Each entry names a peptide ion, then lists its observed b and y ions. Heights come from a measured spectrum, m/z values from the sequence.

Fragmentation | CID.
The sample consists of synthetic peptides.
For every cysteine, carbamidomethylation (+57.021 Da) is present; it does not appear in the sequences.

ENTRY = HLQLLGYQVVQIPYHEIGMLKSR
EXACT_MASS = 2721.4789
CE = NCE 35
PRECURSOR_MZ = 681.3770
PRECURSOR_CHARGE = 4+
peak_mz, RA, annotation
251.150, 2, b2
303.192, 1, b5++
317.689, 1, y5++
331.703, 2, b6++
346.200, 1, y6++
357.531, 2, y9+++
379.209, 1, b3
390.246, 2, y3
402.742, 2, y7++
411.885, 2, y10+++
413.235, 12, b7++
444.236, 6, y11+++
467.263, 1, y8++
477.264, 11, b8++
481.931, 6, y12+++
492.293, 6, b4
503.330, 2, y4
524.617, 5, y13+++
526.798, 42, b9++
535.792, 6, y9++
557.640, 18, y14+++
576.332, 14, b10++
590.663, 17, y15+++
597.330, 5, b15+++
605.377, 15, b5
617.324, 6, y10++
633.349, 10, y16+++
634.370, 6, y5
640.362, 10, b11++
662.398, 31, b6
665.850, 43, y11++
687.703, 1, y17+++
691.392, 4, y6
696.904, 6, b12++
706.710, 2, y18+++
722.392, 38, y12++
740.726, 2, b19+++
744.405, 6, y19+++
745.430, 1, b13++
778.421, 23, b20+++
782.100, 7, y20+++
786.422, 87, y13++
804.476, 6, y7
824.786, 11, y21+++
825.462, 21, b7
826.962, 8, b14++
835.956, 100, y14++
850.130, 5, b22+++
862.481, 6, y22+++
885.490, 60, y15++
895.491, 4, b15++
933.519, 4, y8
949.519, 11, y16++
953.520, 24, b8
960.012, 5, b16++
1031.051, 4, y17++
1052.589, 18, b9
1059.562, 4, y18++
1151.657, 4, b10
1233.641, 1, y10
1279.716, 2, b11
1330.694, 2, y11
$$$$

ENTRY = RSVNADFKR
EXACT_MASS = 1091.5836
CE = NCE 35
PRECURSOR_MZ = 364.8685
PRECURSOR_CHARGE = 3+
peak_mz, RA, annotation
175.119, 8, y1
225.645, 100, y3++
244.140, 1, b2
264.648, 2, b5++
283.158, 5, y4++
303.214, 14, y2
318.677, 6, y5++
343.209, 13, b3
375.698, 1, y6++
450.282, 18, y3
457.252, 17, b4
459.743, 2, b8++
468.749, 4, y8++
528.289, 7, b5
565.309, 9, y4
636.346, 3, y5
643.316, 37, b6
$$$$

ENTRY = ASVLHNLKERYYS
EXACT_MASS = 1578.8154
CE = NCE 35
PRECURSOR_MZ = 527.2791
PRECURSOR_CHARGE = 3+
peak_mz, RA, annotation
159.076, 2, b2
258.145, 3, b3
294.642, 3, y4++
371.229, 2, b4
423.211, 4, y6++
432.177, 2, y3
479.753, 3, y7++
496.780, 2, b9++
508.288, 4, b5
536.775, 4, y8++
574.830, 1, b10++
588.278, 3, y4
605.304, 68, y9++
622.331, 1, b6
656.362, 2, b11++
661.846, 100, y10++
711.380, 80, y11++
717.320, 10, y5
735.415, 3, b7
737.894, 7, b12++
754.896, 26, y12++
845.415, 2, y6
958.499, 1, y7
1072.542, 2, y8
$$$$